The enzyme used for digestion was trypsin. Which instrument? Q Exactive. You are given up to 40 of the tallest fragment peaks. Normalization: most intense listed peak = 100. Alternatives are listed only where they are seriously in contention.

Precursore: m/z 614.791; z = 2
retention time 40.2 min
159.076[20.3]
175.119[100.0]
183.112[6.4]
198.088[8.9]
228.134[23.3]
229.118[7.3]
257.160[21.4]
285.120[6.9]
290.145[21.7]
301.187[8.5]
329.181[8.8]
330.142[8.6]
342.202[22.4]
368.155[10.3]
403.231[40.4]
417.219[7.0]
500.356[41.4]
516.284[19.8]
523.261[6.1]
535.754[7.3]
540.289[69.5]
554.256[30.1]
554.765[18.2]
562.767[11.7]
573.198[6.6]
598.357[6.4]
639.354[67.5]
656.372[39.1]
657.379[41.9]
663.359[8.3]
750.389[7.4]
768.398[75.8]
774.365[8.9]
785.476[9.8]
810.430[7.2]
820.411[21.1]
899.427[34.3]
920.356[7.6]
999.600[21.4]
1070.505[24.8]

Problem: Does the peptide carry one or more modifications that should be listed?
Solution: No.

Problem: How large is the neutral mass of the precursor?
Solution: A neutral mass of 1227.567 Da follows from (m/z − 1.00728) × 2.

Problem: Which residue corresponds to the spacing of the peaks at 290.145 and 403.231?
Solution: The gap comes to 113.086. The residue that fits is leucine or isoleucine (L/I), residue mass 113.084.

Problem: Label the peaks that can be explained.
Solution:
* 175.119 = y1
* 768.398 = y6
* 540.289 = y4
* 639.354 = y5
* 403.231 = y3
* 899.427 = y7
* 1070.505 = y9
* 290.145 = y2
* 159.076 = b2
* 198.088 = b3-H2O
* 330.142 = b4
* 750.389 = y6-H2O
* 535.754 = y9^2+
* 229.118 = int(EV)
* 573.198 = b6-NH3
* 523.261 = y4-NH3

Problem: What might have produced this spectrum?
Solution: GTGNMEVHLDR
Reliability: very high, 99%

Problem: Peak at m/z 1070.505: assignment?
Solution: The ion y9 accounts for m/z 1070.505: the last 9 residues (GNMEVHLDR), charge 1+.